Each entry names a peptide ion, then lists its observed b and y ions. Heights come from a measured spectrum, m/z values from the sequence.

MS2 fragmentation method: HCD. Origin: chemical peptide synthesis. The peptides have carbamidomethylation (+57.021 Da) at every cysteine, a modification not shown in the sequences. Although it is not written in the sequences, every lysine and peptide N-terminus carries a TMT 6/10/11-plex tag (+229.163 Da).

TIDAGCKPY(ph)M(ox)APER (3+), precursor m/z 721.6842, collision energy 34
175.12 [510] [y1]
331.22 [170] [b1]
401.21 [200] [y3]
444.30 [100] [b2]
472.25 [90] [y4]
480.19 [40] [y7^2]
559.33 [750] [b3]
602.84 [1000] [b7^2]
619.29 [20] [y5]
630.37 [80] [b4]
651.37 [20] [b8^2]
658.82 [60] [y8^2]
687.39 [70] [b5]
738.83 [20] [y9^2]
767.34 [20] [y10^2]
772.88 [70] [b9^2]
802.86 [250] [y11^2]
847.42 [60] [b6]
860.38 [30] [y12^2]
881.92 [60] [b11^2]
916.92 [20] [y13^2]
959.37 [140] [y7]
994.97 [80] [b13^2]

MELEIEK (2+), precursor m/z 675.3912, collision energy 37
361.21 [420] [b1]
376.28 [620] [y1]
490.25 [840] [b2]
505.32 [420] [y2]
603.34 [360] [b3]
618.40 [410] [y3]
732.38 [1000] [b4]
747.45 [260] [y4]
845.46 [320] [b5]
860.53 [280] [y5]
974.51 [260] [b6]
989.57 [250] [y6]

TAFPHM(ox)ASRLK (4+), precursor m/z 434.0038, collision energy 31
323.23 [10] [y3^2]
331.22 [60] [b1]
363.21 [50] [y7^3]
366.75 [30] [y4^2]
376.28 [120] [y1]
392.22 [150] [b5^2]
395.56 [120] [y8^3]
402.26 [740] [b2]
415.55 [20] [b9^3]
465.74 [30] [b6^2]
475.79 [290] [y6^2]
489.36 [60] [y2]
501.26 [10] [b7^2]
544.32 [210] [y7^2]
549.32 [1000] [b3]
592.84 [130] [y8^2]
646.38 [40] [b4]
666.38 [20] [y9^2]
701.89 [10] [y10^2]
783.44 [10] [b5]